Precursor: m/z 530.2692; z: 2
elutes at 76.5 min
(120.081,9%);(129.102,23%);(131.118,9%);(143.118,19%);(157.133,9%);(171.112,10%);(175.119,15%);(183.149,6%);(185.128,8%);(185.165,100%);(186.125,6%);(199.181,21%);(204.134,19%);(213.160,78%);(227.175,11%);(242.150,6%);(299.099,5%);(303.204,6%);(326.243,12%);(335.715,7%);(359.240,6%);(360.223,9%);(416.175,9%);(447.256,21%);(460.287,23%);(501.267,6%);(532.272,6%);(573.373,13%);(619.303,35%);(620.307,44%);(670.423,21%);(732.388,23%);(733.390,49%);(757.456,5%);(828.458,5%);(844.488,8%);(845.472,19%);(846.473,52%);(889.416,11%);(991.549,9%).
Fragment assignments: 143.118 is a2, 171.112 is b2, 175.119 is y1, 532.272 is y4, 889.416 is y7
Likeliest peptide: AVEDLIEDR (90%)
Molecular formula: C44H74N12O18
Calculated monoisotopic mass: 1058.5244 Da
Precursor mass error: -0.5 ppm
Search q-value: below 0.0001
Neutral mass: 1058.524 Da
Likely interfering peptide: VIILGDSGVGK (2+), giving 204.134 is y2, 213.160 is b2, 303.204 is y3, 326.243 is b3, 360.223 is y4, 447.256 is y5, 619.303 is y7, 732.388 is y8, 845.472 is y9

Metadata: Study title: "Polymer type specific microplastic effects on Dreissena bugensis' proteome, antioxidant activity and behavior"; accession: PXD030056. Sample from Dreissena rostriformis bugensis. Recorded for this sample: material: digestive gland. The peptides result from digestion with trypsin. Note that the instrument was Q Exactive HF-X.